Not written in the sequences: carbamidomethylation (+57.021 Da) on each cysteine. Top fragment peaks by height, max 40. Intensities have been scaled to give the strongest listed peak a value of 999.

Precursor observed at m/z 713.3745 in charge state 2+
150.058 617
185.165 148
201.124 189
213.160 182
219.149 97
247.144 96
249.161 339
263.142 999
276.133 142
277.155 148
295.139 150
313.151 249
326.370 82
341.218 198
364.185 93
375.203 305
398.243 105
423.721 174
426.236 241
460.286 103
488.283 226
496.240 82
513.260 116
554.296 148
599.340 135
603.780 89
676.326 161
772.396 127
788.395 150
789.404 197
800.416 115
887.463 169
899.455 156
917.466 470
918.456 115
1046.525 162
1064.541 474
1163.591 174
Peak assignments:
ion	m/z
y1 +M	150.058
y2 +L	263.142
b2 +LY	277.155
b3 +S	364.185
b6 +PSQ	676.326
b7 +I	789.404
b9 +GA	917.466
b10 +F	1064.541
b11 +V	1163.591
b7-NH3	772.396
b9-H2O	899.455
b10-H2O	1046.525
a2	249.161
VL-CO internal	185.165
VL internal	213.160
FV-CO internal	219.149
FV internal	247.144
GAF internal	276.133
PSQ-H2O internal	295.139
PSQ internal	313.151
GAFV internal	375.203
PSQI internal	426.236
Proposed sequence: LYSPSQIGAFVLM
Est. probability: 99%
Elemental formula: C67H104N14O18S
Theoretical neutral mass: 1424.7374 Da
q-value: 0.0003
Neutral mass: 1424.734 Da

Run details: Taxon: Cricetulus griseus. Experimental condition: strain: CHO-K1 (monoclonal antibody producing); material: cells; medium: SFM-II; treatment: 37 °C (no shift). Cleaved with trypsin. The instrument in this experiment was Orbitrap Eclipse; ions were fragmented by HCD.